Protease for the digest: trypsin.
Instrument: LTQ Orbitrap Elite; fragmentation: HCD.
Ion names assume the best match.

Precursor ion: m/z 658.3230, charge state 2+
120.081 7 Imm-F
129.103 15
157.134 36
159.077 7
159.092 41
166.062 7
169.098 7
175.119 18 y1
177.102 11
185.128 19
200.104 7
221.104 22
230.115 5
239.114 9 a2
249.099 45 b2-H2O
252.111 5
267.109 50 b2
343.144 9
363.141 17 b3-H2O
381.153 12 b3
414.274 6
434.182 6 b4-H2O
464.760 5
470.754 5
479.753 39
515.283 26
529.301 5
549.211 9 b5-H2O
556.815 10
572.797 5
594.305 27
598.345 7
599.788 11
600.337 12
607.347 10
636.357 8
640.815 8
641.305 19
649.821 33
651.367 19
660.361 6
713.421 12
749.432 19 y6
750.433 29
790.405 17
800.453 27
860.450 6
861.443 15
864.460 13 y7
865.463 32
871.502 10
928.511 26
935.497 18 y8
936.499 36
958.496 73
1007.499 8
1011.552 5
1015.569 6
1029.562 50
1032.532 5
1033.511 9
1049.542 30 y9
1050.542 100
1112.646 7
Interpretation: EHNADVTNFIR
How sure: very strong
Alternative assignments: none found
PTMs: none | Calculated mass: 1314.6317 Da | Explained intensity: 21% | Bond coverage: 5 of 10 | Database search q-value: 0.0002 | Precursor neutral mass: 1314.631 Da